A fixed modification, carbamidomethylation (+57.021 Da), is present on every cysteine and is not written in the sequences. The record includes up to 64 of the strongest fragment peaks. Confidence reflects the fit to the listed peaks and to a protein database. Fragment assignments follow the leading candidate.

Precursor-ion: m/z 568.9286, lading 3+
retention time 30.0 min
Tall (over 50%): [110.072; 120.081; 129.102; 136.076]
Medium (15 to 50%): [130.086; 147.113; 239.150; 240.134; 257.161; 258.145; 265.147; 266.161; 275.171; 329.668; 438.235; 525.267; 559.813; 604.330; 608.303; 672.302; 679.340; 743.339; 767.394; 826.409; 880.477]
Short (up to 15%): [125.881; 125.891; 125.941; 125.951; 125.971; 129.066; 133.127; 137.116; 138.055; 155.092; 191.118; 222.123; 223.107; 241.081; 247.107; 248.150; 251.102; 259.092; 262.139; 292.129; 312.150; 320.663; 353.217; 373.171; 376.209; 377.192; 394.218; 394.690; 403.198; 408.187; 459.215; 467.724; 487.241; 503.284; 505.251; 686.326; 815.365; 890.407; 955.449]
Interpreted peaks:
147.113	y1+ +K
275.171	y2+ +Q
438.235	y3+ +Y
525.267	y4+ +S
672.302	y5+ +M[+15.9949]
743.339	y6+ +A
890.407	y7+ +F
266.161	b2+ +HK
394.218	b3+ +Q
686.326	b5+ +YE
815.365	b6+ +E
408.187	b6++
129.102	y1-H2O+
130.086	y1-NH3+
257.161	y2-H2O+
258.145	y2-NH3+
608.303	y5-CH4SO+
679.340	y6-CH4SO+
826.409	y7-CH4SO+
955.449	y8-CH4SO+
248.150	b2-H2O+
376.209	b3-H2O+
377.192	b3-NH3+
223.107	internal SY-CO
241.081	internal EE-H2O
251.102	internal SY
259.092	internal EE
292.129	internal QY
110.072	imm. H
120.081	imm. F
136.076	imm. Y
Sequence: HKQYEEFAM[+15.9949]SYQK
Estimated confidence: 0.99
Chemical formula: C76H109N19O24S
Source protein: Regulator of nonsense transcripts 2 (UPF2, Q9HAU5)
Location: 396-408
Measured neutral mass: 1703.764 Da
Order not fixed by the main ion series: H1-K2, Y4-E5

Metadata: Species: Homo sapiens. Experimental condition: strain: Daudi; material: Burkitt lymphoma cells; extract: phosphotyrosine enrichment; method: Q Exactive LC-MS/MS. Proteins were proteolysed with trypsin. Peptides were fragmented with HCD.